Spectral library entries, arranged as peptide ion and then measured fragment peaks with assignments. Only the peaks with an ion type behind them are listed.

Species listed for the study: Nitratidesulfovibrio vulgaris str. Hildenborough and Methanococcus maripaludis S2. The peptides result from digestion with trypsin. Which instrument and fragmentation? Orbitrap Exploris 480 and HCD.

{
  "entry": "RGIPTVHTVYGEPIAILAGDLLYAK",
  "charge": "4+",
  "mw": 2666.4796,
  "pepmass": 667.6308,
  "ms2": [
  {"moz": 102.0554, "int": 6.8, "label": "imm E"},
  {"moz": 129.0678, "int": 3.5, "label": "internal AG"},
  {"moz": 129.1023, "int": 41.5, "label": "y1-H2O+"},
  {"moz": 129.1126, "int": 3.8, "label": "a1+"},
  {"moz": 136.0762, "int": 7.2, "label": "imm Y"},
  {"moz": 147.1130, "int": 6.4, "label": "y1+"},
  {"moz": 157.1343, "int": 11.3, "label": "internal IA-CO"},
  {"moz": 183.1499, "int": 11.9, "label": "internal IP-CO"},
  {"moz": 185.1296, "int": 6.6, "label": "internal IA"},
  {"moz": 199.1817, "int": 11.8, "label": "internal IL-CO"},
  {"moz": 211.1451, "int": 5.7, "label": "internal IP"},
  {"moz": 218.1516, "int": 6.6, "label": "y2+"},
  {"moz": 227.1762, "int": 5.5, "label": "internal IL"},
  {"moz": 229.1193, "int": 6.0, "label": "internal DL"},
  {"moz": 282.1819, "int": 12.5, "label": "internal PIA"},
  {"moz": 284.1233, "int": 3.9, "label": "internal GEP"},
  {"moz": 342.2033, "int": 5.7, "label": "internal DLL"},
  {"moz": 381.2151, "int": 14.7, "label": "y3+"},
  {"moz": 422.7459, "int": 4.5, "label": "b8-H2O++"},
  {"moz": 431.7509, "int": 9.0, "label": "b8++"},
  {"moz": 469.9196, "int": 9.4, "label": "b13+++"},
  {"moz": 470.2568, "int": 12.5, "label": "b13+++ isotope"},
  {"moz": 481.2839, "int": 6.9, "label": "b9++"},
  {"moz": 494.2960, "int": 5.2, "label": "y4+"},
  {"moz": 531.2939, "int": 8.2, "label": "b15+++"},
  {"moz": 562.8169, "int": 9.3, "label": "b10++"},
  {"moz": 591.3234, "int": 11.7, "label": "b11++"},
  {"moz": 607.3833, "int": 6.2, "label": "y5+"},
  {"moz": 647.3439, "int": 4.9, "label": "b12-NH3++"},
  {"moz": 655.8478, "int": 100.0, "label": "b12++"},
  {"moz": 695.3773, "int": 7.6, "label": "b13-H2O++"},
  {"moz": 704.3771, "int": 33.7, "label": "b13++"},
  {"moz": 751.9078, "int": 4.3, "label": "b14-H2O++"},
  {"moz": 760.9185, "int": 32.3, "label": "b14++"},
  {"moz": 761.4173, "int": 42.7, "label": "y7-H2O+"},
  {"moz": 779.4311, "int": 37.2, "label": "y7+"},
  {"moz": 787.4252, "int": 4.8, "label": "b15-H2O++"},
  {"moz": 796.4344, "int": 64.0, "label": "b15++"},
  {"moz": 850.4679, "int": 40.5, "label": "y8+"},
  {"moz": 853.9645, "int": 5.4, "label": "y16++"},
  {"moz": 961.5642, "int": 7.5, "label": "b9+"},
  {"moz": 963.5549, "int": 23.9, "label": "y9+"},
  {"moz": 1310.6931, "int": 13.4, "label": "b12+"}
]
}
Estimated confidence: 99%

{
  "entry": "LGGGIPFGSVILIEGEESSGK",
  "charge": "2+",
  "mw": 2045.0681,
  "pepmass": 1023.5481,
  "ms2": [
  {"moz": 102.0555, "int": 11.5, "label": "imm E"},
  {"moz": 120.0810, "int": 21.1, "label": "imm F"},
  {"moz": 129.1025, "int": 100.0, "label": "y1-H2O+"},
  {"moz": 130.0863, "int": 10.8, "label": "y1-NH3+"},
  {"moz": 143.1181, "int": 13.3, "label": "a2+"},
  {"moz": 147.1132, "int": 26.9, "label": "y1+"},
  {"moz": 171.1133, "int": 12.5, "label": "b2+"},
  {"moz": 200.1397, "int": 12.1, "label": "a3+"},
  {"moz": 228.1355, "int": 10.6, "label": "b3+"},
  {"moz": 257.1613, "int": 31.8, "label": "a4+"},
  {"moz": 285.1565, "int": 81.6, "label": "b4+"},
  {"moz": 370.2456, "int": 83.5, "label": "a5+"},
  {"moz": 398.2418, "int": 30.9, "label": "b5+"},
  {"moz": 488.2496, "int": 30.0, "label": "internal PFGSV"},
  {"moz": 601.3402, "int": 22.6, "label": "internal PFGSVI"},
  {"moz": 693.3061, "int": 32.6, "label": "y7+"},
  {"moz": 822.3477, "int": 34.7, "label": "y8+"},
  {"moz": 824.9279, "int": 65.4, "label": "y16++"},
  {"moz": 935.4303, "int": 38.1, "label": "y9+"},
  {"moz": 1048.5193, "int": 48.8, "label": "y10+"},
  {"moz": 1161.6061, "int": 44.5, "label": "y11+"},
  {"moz": 1260.6556, "int": 14.6, "label": "y12+"},
  {"moz": 1347.7013, "int": 15.3, "label": "y13+"},
  {"moz": 1404.7263, "int": 38.2, "label": "y14+"},
  {"moz": 1551.8113, "int": 10.2, "label": "y15+"},
  {"moz": 1648.8555, "int": 87.3, "label": "y16+"}
]
}
Estimated confidence: 99%

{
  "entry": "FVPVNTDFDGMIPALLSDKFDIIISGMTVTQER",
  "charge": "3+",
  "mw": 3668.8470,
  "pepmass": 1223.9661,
  "ms2": [
  {"moz": 120.0812, "int": 25.7, "label": "imm F"},
  {"moz": 175.1197, "int": 8.4, "label": "y1+"},
  {"moz": 219.1503, "int": 35.1, "label": "a2+"},
  {"moz": 247.1451, "int": 18.5, "label": "b2+"},
  {"moz": 282.1839, "int": 5.7, "label": "internal IPA"},
  {"moz": 311.1727, "int": 32.1, "label": "internal PVN"},
  {"moz": 344.1986, "int": 10.7, "label": "b3+"},
  {"moz": 412.2224, "int": 14.4, "label": "internal PVNT"},
  {"moz": 527.2503, "int": 31.7, "label": "internal PVNTD"},
  {"moz": 533.2697, "int": 13.5, "label": "y4+"},
  {"moz": 597.3232, "int": 6.4, "label": "internal PALLSD"},
  {"moz": 674.3177, "int": 8.4, "label": "internal PVNTDF"},
  {"moz": 733.3893, "int": 11.4, "label": "y6+"},
  {"moz": 864.4272, "int": 8.0, "label": "y7+"},
  {"moz": 921.4508, "int": 30.8, "label": "y8+"},
  {"moz": 970.5067, "int": 7.6, "label": "y17++"},
  {"moz": 1008.4839, "int": 51.7, "label": "y9+"},
  {"moz": 1027.0480, "int": 7.4, "label": "y18++"},
  {"moz": 1121.5687, "int": 41.5, "label": "y10+"},
  {"moz": 1141.9152, "int": 7.5, "label": "y31+++"},
  {"moz": 1159.1268, "int": 6.0, "label": "y21-NH3++"},
  {"moz": 1167.6276, "int": 46.0, "label": "y21++"},
  {"moz": 1168.1317, "int": 100.0, "label": "y21++ isotope"},
  {"moz": 1215.6677, "int": 9.5, "label": "y22-NH3++"},
  {"moz": 1234.6514, "int": 29.5, "label": "y11+"},
  {"moz": 1309.6780, "int": 6.6, "label": "y24-NH3++"},
  {"moz": 1318.2050, "int": 12.4, "label": "y24++"},
  {"moz": 1347.7317, "int": 13.3, "label": "y12+"},
  {"moz": 1375.7195, "int": 9.9, "label": "y25++"},
  {"moz": 1376.2190, "int": 27.9, "label": "y25++ isotope"},
  {"moz": 1449.2605, "int": 5.7, "label": "y26++"},
  {"moz": 1462.7524, "int": 9.8, "label": "y13+"},
  {"moz": 1609.8400, "int": 6.8, "label": "y14+"},
  {"moz": 1610.8317, "int": 8.3, "label": "b30-H2O++"},
  {"moz": 1712.8655, "int": 13.1, "label": "b16-H2O+"}
]
}
Estimated confidence: 99%

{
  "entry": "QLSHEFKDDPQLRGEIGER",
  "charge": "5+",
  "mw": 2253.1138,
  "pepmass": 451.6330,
  "ms2": [
  {"moz": 101.0717, "int": 7.3, "label": "a1+"},
  {"moz": 110.0717, "int": 19.0, "label": "imm H"},
  {"moz": 120.0816, "int": 8.3, "label": "imm F"},
  {"moz": 175.1195, "int": 21.5, "label": "y1+"},
  {"moz": 361.1845, "int": 45.4, "label": "y3+"},
  {"moz": 385.5496, "int": 36.3, "label": "y10+++"},
  {"moz": 408.7216, "int": 8.3, "label": "y7++"},
  {"moz": 448.2359, "int": 6.4, "label": "b4-H2O+"},
  {"moz": 456.2612, "int": 8.1, "label": "y4-H2O+"},
  {"moz": 465.2631, "int": 34.4, "label": "y8++"},
  {"moz": 467.2256, "int": 4.9, "label": "internal LSHE"},
  {"moz": 474.2682, "int": 8.9, "label": "y4+"},
  {"moz": 484.7326, "int": 12.8, "label": "b8-NH3++"},
  {"moz": 520.7799, "int": 26.6, "label": "y9-NH3++"},
  {"moz": 529.2940, "int": 22.6, "label": "y9++"},
  {"moz": 541.7498, "int": 16.0, "label": "b9-H2O++"},
  {"moz": 542.2411, "int": 61.5, "label": "b9-NH3++"},
  {"moz": 569.3124, "int": 5.3, "label": "y10-NH3++"},
  {"moz": 577.8193, "int": 100.0, "label": "y10++"},
  {"moz": 599.2846, "int": 9.0, "label": "b10++"},
  {"moz": 660.3282, "int": 6.7, "label": "y6+"},
  {"moz": 681.3674, "int": 9.4, "label": "internal PQLRGE"},
  {"moz": 692.8503, "int": 11.1, "label": "y12++"},
  {"moz": 725.3319, "int": 12.4, "label": "b6-NH3+"},
  {"moz": 1083.4769, "int": 6.2, "label": "b9-NH3+"}
]
}
Estimated confidence: 99%

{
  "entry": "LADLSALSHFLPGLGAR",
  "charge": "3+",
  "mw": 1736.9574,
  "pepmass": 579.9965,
  "ms2": [
  {"moz": 110.0717, "int": 7.0, "label": "imm H"},
  {"moz": 120.0809, "int": 5.1, "label": "imm F"},
  {"moz": 157.1340, "int": 61.9, "label": "a2+"},
  {"moz": 159.0771, "int": 1.8, "label": "internal SA"},
  {"moz": 175.1187, "int": 4.9, "label": "y1+"},
  {"moz": 185.1291, "int": 37.1, "label": "b2+"},
  {"moz": 187.0719, "int": 1.3, "label": "internal AD"},
  {"moz": 201.1242, "int": 10.5, "label": "internal LS"},
  {"moz": 225.0995, "int": 4.3, "label": "internal SH"},
  {"moz": 229.1192, "int": 5.9, "label": "internal DL"},
  {"moz": 272.1610, "int": 5.6, "label": "a3+"},
  {"moz": 285.1366, "int": 2.9, "label": "internal HF"},
  {"moz": 285.6725, "int": 10.1, "label": "y6++"},
  {"moz": 298.1407, "int": 5.1, "label": "internal DLS-H2O"},
  {"moz": 300.1563, "int": 41.3, "label": "b3+"},
  {"moz": 303.1784, "int": 6.0, "label": "y3+"},
  {"moz": 316.1529, "int": 4.7, "label": "internal DLS"},
  {"moz": 338.1831, "int": 2.0, "label": "internal LSH"},
  {"moz": 359.1947, "int": 1.3, "label": "internal SALS"},
  {"moz": 372.1657, "int": 4.4, "label": "internal SHF"},
  {"moz": 385.2462, "int": 5.1, "label": "a4+"},
  {"moz": 387.1897, "int": 7.4, "label": "internal ADLS"},
  {"moz": 398.2189, "int": 1.5, "label": "internal HFL"},
  {"moz": 413.2416, "int": 2.8, "label": "b4+"},
  {"moz": 416.2625, "int": 1.9, "label": "y4+"},
  {"moz": 445.7434, "int": 1.6, "label": "b9-H2O++"},
  {"moz": 454.7470, "int": 2.5, "label": "b9++"},
  {"moz": 472.2788, "int": 2.0, "label": "a5+"},
  {"moz": 473.2844, "int": 9.7, "label": "y5+"},
  {"moz": 482.2605, "int": 2.1, "label": "b5-H2O+"},
  {"moz": 484.2800, "int": 20.8, "label": "y9++"},
  {"moz": 485.2491, "int": 3.8, "label": "internal LSHF"},
  {"moz": 500.2725, "int": 4.2, "label": "b5+"},
  {"moz": 518.7861, "int": 1.5, "label": "y10-H2O++"},
  {"moz": 527.7946, "int": 21.2, "label": "y10++"},
  {"moz": 570.3381, "int": 100.0, "label": "y6+"},
  {"moz": 584.3383, "int": 12.0, "label": "y11++"},
  {"moz": 619.8563, "int": 15.0, "label": "y12++"},
  {"moz": 654.3629, "int": 3.9, "label": "y13-H2O++"},
  {"moz": 663.3727, "int": 50.0, "label": "y13++"},
  {"moz": 683.4222, "int": 38.0, "label": "y7+"},
  {"moz": 710.9102, "int": 2.0, "label": "y14-H2O++"},
  {"moz": 719.9133, "int": 28.0, "label": "y14++"},
  {"moz": 768.4200, "int": 7.3, "label": "y15-H2O++"},
  {"moz": 777.4280, "int": 82.9, "label": "y15++"},
  {"moz": 803.9439, "int": 6.1, "label": "y16-H2O++"},
  {"moz": 812.9470, "int": 51.8, "label": "y16++"},
  {"moz": 830.4914, "int": 46.9, "label": "y8+"},
  {"moz": 890.4804, "int": 1.5, "label": "b9-H2O+"},
  {"moz": 908.4937, "int": 2.4, "label": "b9+"},
  {"moz": 967.5507, "int": 29.9, "label": "y9+"},
  {"moz": 1036.5726, "int": 1.7, "label": "y10-H2O+"},
  {"moz": 1054.5837, "int": 39.8, "label": "y10+"},
  {"moz": 1167.6605, "int": 8.9, "label": "y11+"},
  {"moz": 1238.7084, "int": 3.6, "label": "y12+"},
  {"moz": 1325.7424, "int": 2.7, "label": "y13+"}
]
}
Estimated confidence: 99%